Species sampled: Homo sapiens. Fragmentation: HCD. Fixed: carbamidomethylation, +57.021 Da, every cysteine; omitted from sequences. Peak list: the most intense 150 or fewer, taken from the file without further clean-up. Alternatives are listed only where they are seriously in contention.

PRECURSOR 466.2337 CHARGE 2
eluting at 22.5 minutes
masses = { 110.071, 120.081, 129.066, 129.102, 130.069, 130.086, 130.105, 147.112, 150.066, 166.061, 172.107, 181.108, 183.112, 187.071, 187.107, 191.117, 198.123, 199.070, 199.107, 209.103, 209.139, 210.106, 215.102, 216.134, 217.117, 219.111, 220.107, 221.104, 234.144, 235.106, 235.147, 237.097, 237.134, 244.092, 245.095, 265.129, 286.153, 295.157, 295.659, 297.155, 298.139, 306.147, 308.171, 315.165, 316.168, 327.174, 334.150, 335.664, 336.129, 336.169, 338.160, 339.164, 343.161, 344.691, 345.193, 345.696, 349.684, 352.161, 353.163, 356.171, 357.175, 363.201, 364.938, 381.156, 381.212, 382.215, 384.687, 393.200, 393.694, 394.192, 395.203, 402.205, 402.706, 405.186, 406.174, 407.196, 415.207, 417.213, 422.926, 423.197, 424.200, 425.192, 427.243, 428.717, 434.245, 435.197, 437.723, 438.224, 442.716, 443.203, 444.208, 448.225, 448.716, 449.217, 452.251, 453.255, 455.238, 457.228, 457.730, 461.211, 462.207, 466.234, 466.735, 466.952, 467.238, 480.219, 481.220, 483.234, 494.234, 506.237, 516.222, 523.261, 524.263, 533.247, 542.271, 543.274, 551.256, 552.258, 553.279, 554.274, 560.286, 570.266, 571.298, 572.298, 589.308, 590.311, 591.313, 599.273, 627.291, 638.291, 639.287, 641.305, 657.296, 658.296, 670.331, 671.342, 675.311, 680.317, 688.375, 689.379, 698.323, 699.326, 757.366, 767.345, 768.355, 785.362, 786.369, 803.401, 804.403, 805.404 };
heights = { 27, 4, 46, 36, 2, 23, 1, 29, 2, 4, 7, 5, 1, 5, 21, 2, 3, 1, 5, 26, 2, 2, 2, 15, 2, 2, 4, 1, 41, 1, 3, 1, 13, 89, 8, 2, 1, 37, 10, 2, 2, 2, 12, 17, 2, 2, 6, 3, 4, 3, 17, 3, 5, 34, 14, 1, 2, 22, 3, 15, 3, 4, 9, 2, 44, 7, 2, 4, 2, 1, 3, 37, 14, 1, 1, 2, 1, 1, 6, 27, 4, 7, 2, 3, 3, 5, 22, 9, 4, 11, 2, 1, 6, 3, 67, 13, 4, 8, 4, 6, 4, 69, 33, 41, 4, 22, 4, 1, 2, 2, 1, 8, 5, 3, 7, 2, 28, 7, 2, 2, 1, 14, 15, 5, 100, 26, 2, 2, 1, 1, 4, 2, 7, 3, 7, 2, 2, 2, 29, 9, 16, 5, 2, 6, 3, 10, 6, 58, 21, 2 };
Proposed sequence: GADVHAFSK
Est. probability: 99%
Mods: none | Molecular formula: C41H62N12O13 | Calculated mass: 930.4559 Da | Bonds covered: 8 of 8 | Source protein: GA-binding protein subunit beta-2 (GABPB2, Q8TAK5) | Protein's organism: Homo sapiens | Neutral mass: 930.453 Da
Annotated peaks:
110.071	imm(H)
120.081	imm(F)
129.066	b2
129.102	y1-H2O
130.069	b2 isotope
130.086	y1-NH3
130.105	y1-H2O isotope
147.112	y1
181.108	internal HA-CO
187.071	internal AD
187.107	internal DV-CO
191.117	internal AF-CO
209.103	internal HA
209.139	internal VH-CO
210.106	internal HA isotope
215.102	internal DV
216.134	y2-H2O
217.117	y2-NH3
219.111	internal AF
234.144	y2
235.106	internal FS
235.147	y2 isotope
237.134	internal VH
244.092	b3
245.095	b3 isotope
286.153	y5-H2O 2+
295.157	y5 2+
295.659	y5 2+ isotope
308.171	internal VHA
315.165	a4
316.168	a4 isotope
343.161	b4
344.691	y6 2+
345.193	y6 2+ isotope
345.696	y6 2+ 2nd isotope
352.161	internal DVH
353.163	internal DVH isotope
356.171	internal HAF
357.175	internal HAF isotope
363.201	y3-H2O
381.212	y3
382.215	y3 isotope
393.200	y7-H2O 2+
393.694	y7-NH3 2+
394.192	y7-NH3 2+ isotope
402.205	y7 2+
402.706	y7 2+ isotope
423.197	internal ADVH
424.200	internal ADVH isotope
428.717	y8-H2O 2+
437.723	y8 2+
438.224	y8 2+ isotope
443.203	internal HAFS
444.208	internal HAFS isotope
452.251	y4
453.255	y4 isotope
455.238	internal VHAF
457.228	prec-H2O 2+
457.730	prec-H2O 2+ isotope
462.207	b5-H2O
466.234	prec 2+
466.735	prec 2+ isotope
467.238	prec 2+ 2nd isotope
480.219	b5
481.220	b5 isotope
523.261	a6
524.263	a6 isotope
533.247	b6-H2O
551.256	b6
552.258	b6 isotope
571.298	y5-H2O
572.298	y5-H2O isotope
589.308	y5
590.311	y5 isotope
591.313	y5 2nd isotope
670.331	a7
680.317	b7-H2O
688.375	y6
689.379	y6 isotope
698.323	b7
699.326	b7 isotope
757.366	a8
767.345	b8-H2O
768.355	b8-H2O isotope
785.362	b8
786.369	b8 isotope
803.401	y7
804.403	y7 isotope
805.404	y7 2nd isotope